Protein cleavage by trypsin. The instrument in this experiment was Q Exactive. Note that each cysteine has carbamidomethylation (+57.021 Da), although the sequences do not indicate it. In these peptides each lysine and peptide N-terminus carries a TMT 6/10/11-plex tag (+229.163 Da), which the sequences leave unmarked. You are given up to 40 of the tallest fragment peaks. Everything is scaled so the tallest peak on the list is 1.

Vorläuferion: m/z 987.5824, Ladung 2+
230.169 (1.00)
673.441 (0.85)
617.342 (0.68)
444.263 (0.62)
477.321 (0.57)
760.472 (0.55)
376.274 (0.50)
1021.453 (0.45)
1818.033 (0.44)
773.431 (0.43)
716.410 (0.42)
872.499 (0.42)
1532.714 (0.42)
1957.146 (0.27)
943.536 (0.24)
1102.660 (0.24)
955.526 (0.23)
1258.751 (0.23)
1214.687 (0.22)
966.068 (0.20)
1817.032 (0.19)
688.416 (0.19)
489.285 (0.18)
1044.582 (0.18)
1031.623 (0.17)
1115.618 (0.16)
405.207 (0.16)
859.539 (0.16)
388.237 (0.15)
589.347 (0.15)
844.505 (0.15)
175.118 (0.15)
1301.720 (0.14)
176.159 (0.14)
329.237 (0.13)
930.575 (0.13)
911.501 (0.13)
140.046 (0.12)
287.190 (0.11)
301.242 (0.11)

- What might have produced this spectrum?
  * GTTQVGVATAVSPVTK 0.99

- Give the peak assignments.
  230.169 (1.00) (tag ion)
673.441 (0.85) (y4)
617.342 (0.68) (b4)
444.263 (0.62) (n/a)
477.321 (0.57) (y2)
760.472 (0.55) (y5)
376.274 (0.50) (y1)
1021.453 (0.45) (n/a)
1818.033 (0.44) (n/a)
773.431 (0.43) (b6)
716.410 (0.42) (b5)
872.499 (0.42) (b7)
1532.714 (0.42) (n/a)
1957.146 (0.27) (n/a)
943.536 (0.24) (b8)
1102.660 (0.24) (y9)
955.526 (0.23) (n/a)
1258.751 (0.23) (y11)
1214.687 (0.22) (b11)
966.068 (0.20) (n/a)
1817.032 (0.19) (n/a)
688.416 (0.19) (a5)
489.285 (0.18) (b3)
1044.582 (0.18) (b9)
1031.623 (0.17) (y8)
1115.618 (0.16) (b10)
405.207 (0.16) (n/a)
859.539 (0.16) (y6)
388.237 (0.15) (b2)
589.347 (0.15) (a4)
844.505 (0.15) (a7)
175.118 (0.15) (n/a)
1301.720 (0.14) (b12)
176.159 (0.14) (n/a)
329.237 (0.13) (n/a)
930.575 (0.13) (y7)
911.501 (0.13) (n/a)
140.046 (0.12) (n/a)
287.190 (0.11) (b1)
301.242 (0.11) (n/a)

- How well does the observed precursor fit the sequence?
  The m/z should be 987.5854 in theory, so the error is -3.1 ppm.

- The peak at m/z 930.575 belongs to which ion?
  m/z 930.575 is due to y7, that is, the last 7 residues (AVSPVTK), charge 1+.